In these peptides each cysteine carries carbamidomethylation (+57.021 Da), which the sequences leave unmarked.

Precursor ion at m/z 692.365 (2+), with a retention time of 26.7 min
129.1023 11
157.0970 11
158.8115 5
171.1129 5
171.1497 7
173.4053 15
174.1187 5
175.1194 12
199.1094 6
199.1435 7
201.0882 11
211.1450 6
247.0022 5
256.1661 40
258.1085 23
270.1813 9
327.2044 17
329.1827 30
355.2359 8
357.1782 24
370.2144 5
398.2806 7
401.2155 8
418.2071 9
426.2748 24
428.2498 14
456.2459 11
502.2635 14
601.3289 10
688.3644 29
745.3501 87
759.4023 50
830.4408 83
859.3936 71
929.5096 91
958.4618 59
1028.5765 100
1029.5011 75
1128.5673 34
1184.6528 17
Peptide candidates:
1. GVVVAVNPTEAGDR 0.99
Chemical formula: C58H98N18O21
Calculated mass: 1382.7154 Da
Protein match: Succinate--CoA ligase [ADP-forming] subunit alpha (sucD, A0A0D8FSZ0)
Position in protein: 273-286
Observed mass: 1382.715 Da
Order not fixed by the main ion series: G1-V2, P8-E10, A11-D13
Identified fragments: y7 745.3501 | y10 1029.5011 | y8 859.3936 | y9 958.4618 | b3 256.1661 | y11 1128.5673 | b5 426.2748 | int EAG 258.1085 | y1 175.1194 | a2 129.1023 | b2 157.0970 | int EA 201.0882 | y4 418.2071 | int VVA 270.1813 | b4 355.2359 | a5 398.2806 | int VV 199.1435 | int VV-28 171.1497 | int PT 199.1094 | int VA 171.1129

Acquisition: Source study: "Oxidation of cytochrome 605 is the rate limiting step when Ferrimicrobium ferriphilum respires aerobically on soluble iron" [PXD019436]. Origin (species): Ferrimicrobium acidiphilum DSM 19497. The sample: strain: DSM 19497; material: cells. Peptides were generated by digestion with trypsin. For these measurements the instrument was Orbitrap Fusion and fragmentation was done by HCD.